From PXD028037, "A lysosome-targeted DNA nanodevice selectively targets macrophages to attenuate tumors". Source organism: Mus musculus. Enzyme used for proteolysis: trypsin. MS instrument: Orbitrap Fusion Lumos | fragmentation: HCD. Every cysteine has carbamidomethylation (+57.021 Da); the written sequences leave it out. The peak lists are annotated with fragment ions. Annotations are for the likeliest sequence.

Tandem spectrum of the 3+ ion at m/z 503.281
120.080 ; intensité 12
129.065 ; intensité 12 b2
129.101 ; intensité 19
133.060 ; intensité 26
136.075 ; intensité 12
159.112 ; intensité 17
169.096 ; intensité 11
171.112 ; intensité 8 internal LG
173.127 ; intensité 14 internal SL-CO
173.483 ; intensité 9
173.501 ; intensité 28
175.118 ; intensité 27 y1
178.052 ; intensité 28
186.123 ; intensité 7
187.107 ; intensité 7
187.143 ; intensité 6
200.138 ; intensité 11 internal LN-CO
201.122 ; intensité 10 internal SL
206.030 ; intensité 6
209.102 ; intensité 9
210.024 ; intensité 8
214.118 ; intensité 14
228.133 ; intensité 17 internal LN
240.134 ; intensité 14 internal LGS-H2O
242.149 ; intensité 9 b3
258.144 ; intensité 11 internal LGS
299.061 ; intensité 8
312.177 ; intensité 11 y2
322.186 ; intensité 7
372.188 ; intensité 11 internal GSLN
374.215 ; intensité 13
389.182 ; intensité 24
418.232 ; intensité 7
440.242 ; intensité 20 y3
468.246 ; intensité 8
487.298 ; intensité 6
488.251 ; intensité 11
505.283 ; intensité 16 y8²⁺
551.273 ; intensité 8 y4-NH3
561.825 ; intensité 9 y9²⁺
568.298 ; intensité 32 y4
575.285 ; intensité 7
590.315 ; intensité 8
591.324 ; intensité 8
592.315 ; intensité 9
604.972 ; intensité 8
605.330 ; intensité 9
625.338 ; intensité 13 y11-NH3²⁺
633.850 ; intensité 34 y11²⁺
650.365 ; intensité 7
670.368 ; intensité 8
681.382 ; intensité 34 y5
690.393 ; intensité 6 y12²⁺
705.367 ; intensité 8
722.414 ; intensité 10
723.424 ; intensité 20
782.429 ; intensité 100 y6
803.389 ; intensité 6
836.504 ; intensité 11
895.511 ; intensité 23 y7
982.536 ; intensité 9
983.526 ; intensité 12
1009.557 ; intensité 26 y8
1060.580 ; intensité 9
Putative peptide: GALGSLNITLQQHR, probability 99%
Mods: none; Elemental formula: C64H110N22O20; Share of listed intensity explained: 51%; Protein match: 2'-5'-oligoadenylate synthase 3 (Oas3, Q8VI93); Organism: Mus musculus; Order taken from the database: G1-A2, G4-S5